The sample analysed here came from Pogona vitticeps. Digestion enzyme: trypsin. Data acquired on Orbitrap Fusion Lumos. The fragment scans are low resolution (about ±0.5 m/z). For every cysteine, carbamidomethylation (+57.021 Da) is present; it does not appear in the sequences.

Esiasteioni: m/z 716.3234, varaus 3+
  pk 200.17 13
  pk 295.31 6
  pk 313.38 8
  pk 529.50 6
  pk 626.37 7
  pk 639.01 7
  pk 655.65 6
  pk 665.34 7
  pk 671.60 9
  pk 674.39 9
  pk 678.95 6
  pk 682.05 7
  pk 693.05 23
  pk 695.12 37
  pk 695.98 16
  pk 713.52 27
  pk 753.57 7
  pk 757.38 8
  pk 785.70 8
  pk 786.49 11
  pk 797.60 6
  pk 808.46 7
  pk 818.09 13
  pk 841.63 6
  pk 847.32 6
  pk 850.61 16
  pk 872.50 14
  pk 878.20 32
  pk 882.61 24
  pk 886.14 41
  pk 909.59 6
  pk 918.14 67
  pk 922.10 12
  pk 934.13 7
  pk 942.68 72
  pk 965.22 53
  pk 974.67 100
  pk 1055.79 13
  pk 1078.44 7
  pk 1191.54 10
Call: AKLAEQAERYDDMATCM[+15.9949]K (confidence 80%); or AKLAEQAERYDDM[+15.9949]ATCMK (confidence 20%)
Protein: 14-3-3 protein theta (YWHAQ, A0ABM5GIT4)
Organism: Pogona vitticeps
Neutral mass: 2145.948 Da
Explained peaks (first sequence): {"200.17": "b2", "295.31": "b3-H2O", "313.38": "b3", "626.37": "y5", "693.05": "y17³⁺", "757.38": "y6", "818.09": "y13²⁺", "841.63": "b8", "847.32": "b15²⁺", "872.50": "y7", "882.61": "y14²⁺", "918.14": "y15²⁺", "974.67": "y16²⁺"}